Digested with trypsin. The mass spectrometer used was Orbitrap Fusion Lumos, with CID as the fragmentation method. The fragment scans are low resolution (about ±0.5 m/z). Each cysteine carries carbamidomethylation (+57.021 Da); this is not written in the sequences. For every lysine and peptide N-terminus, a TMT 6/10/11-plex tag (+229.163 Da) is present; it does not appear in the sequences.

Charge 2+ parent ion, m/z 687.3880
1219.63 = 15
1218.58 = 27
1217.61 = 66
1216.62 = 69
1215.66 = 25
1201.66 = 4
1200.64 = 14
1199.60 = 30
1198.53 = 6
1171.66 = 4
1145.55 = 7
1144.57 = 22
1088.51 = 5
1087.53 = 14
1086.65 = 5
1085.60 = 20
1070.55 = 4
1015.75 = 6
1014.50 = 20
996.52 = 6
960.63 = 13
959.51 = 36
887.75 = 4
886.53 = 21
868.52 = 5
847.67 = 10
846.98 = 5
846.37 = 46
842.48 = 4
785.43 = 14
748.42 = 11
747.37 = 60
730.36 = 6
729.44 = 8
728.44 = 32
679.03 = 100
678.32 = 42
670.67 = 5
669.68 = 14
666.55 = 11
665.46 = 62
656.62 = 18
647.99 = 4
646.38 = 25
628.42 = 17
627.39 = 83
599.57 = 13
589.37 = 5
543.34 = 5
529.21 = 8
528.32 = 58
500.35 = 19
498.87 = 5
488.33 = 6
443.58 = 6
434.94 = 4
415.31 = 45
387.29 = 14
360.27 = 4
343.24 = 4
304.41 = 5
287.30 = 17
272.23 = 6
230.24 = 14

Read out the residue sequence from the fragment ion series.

The 2+ precursor ion, m/z 687.3880, has neutral mass 1372.761 Da.

Beginning at water plus a proton (19.018), read the y ions from the C-terminus:
y? 360.27: +341.25 = a stretch of undetermined residues
y? 488.33: +128.06 = Q
y? 589.37: +101.04 = T
y? 646.38: +57.01 = G
y? 747.37: +100.99 = T
y? 846.37: +99.00 = V
y? 959.51: +113.14 = L/I
y? 1087.53: +128.02 = Q
From the end of the y ladder to the whole peptide (MH+): 286.24 = G with the terminal +229.16

b series, read from the N-terminus, starting from a proton (1.007):
b1 287.30: +286.29 = G with the terminal +229.16
b2 415.31: +128.01 = Q
b3 528.32: +113.01 = L/I
b4 627.39: +99.07 = V
b5 728.44: +101.05 = T
b6 785.43: +56.99 = G
b7 886.53: +101.10 = T
b8 1014.50: +127.97 = Q
b9 1085.60: +71.10 = A
b10 1199.60: +114.00 = N
Subtracting water and the last b ion from MH+: 156.16 = R

The match is GQLVTGTQANR (calculated mass 1372.763 Da). Telling L from I takes more than these masses.

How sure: very high, 99%
Matched peaks:
272.23	y2-NH3
287.30	b1
343.24	y3-NH3
360.27	y3
387.29	a2
415.31	b2
488.33	y4
500.35	a3
528.32	b3
529.21	b3+i
589.37	y5
627.39	b4
628.42	b4+i
646.38	y6
678.32	precursor-H2O^2
728.44	b5
729.44	b5+i
747.37	y7
748.42	y7+i
785.43	b6
846.37	y8
868.52	b7-H2O
886.53	b7
959.51	y9
960.63	y9+i
996.52	b8-H2O
1014.50	b8
1070.55	y10-NH3
1085.60	b9
1086.65	b9+i
1087.53	y10
1088.51	y10+i
1171.66	a10
1199.60	b10
1200.64	b10+i